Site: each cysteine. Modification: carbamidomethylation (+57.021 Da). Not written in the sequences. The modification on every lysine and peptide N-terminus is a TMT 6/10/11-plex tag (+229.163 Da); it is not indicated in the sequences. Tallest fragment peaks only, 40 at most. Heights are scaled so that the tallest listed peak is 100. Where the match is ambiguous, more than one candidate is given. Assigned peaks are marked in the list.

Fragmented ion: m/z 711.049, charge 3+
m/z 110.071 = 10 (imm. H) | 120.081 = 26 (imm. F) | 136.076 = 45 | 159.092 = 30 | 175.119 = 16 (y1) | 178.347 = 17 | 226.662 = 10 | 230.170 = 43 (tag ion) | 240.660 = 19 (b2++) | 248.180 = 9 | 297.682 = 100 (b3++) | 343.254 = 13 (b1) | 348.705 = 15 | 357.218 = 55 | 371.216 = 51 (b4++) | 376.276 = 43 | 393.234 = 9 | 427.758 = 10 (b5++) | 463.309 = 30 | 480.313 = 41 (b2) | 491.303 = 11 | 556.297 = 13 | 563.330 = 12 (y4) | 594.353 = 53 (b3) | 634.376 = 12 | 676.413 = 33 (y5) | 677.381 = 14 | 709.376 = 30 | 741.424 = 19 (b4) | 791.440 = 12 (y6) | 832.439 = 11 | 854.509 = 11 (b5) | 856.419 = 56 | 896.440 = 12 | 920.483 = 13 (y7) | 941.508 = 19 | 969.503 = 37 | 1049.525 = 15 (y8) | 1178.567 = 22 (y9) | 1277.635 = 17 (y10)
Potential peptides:
  LHNFLVEEEDLFLQR | 0.99
Calculated mass: 2130.1312 Da
Matched intensity: 53%
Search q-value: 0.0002
Source protein: E3 ubiquitin-protein ligase TRIM4 (TRIM4, Q9C037)
Species: Homo sapiens

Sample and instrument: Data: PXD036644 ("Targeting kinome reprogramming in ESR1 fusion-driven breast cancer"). Species in the dataset: Homo sapiens and Mus musculus. Experimental condition: material: patient-derived xenograft tumor; clinical group: ER-positive breast cancer; fraction: 04. Digestion was done with trypsin. Setup: LTQ Orbitrap, HCD.